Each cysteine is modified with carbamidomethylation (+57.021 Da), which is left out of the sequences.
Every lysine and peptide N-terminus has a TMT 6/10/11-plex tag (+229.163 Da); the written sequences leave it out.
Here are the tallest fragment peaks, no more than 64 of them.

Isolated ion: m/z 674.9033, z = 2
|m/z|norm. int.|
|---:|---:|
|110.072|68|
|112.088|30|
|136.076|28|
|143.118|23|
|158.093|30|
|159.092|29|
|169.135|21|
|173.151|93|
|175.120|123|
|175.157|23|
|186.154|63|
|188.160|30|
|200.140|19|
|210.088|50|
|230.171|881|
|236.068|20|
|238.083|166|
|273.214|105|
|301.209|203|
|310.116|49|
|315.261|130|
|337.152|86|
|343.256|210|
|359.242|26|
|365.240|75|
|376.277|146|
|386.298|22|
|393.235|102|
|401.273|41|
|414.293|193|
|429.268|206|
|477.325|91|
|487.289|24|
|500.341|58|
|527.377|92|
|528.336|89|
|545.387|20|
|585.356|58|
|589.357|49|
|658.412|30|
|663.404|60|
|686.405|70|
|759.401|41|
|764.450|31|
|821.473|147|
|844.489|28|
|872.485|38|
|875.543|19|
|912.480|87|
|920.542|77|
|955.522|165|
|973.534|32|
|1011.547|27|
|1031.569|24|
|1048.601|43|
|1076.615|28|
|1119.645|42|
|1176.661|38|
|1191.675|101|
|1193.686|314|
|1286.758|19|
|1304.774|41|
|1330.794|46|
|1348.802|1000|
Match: AQVGTWTK
Match probability: 0.99
Monoisotopic mass: 1347.7916 Da
Mass error: +0.3 ppm
Matched intensity: 58%
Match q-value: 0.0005
Observed mass: 1347.792 Da
Labelled peaks: p at 1348.802 | cleaved tag at 230.171 | b2 at 429.268 | b1 at 301.209 | b7-H2O at 955.522 | y5 at 821.473 | y1 at 376.277 | a1 at 273.214 | y2 at 477.325 | b3 at 528.336 | y6 at 920.542 | b5 at 686.405 | y3 at 663.404 | b4 at 585.356 | a3 at 500.341 | y7 at 1048.601 | a2 at 401.273 | b6 at 872.485 | b7 at 973.534 | y4 at 764.450 | a5 at 658.412 | imm(W) at 159.092 | a6 at 844.489 | y7-NH3 at 1031.569

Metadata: The sample was taken from Cupriavidus necator H16. Sample conditions: strain: H16; material: cells. Protein cleavage by trypsin. Instrument for these spectra: Q Exactive. The peak lists were processed by MaxQuant, which moves fragments of known charge to their 1+ m/z.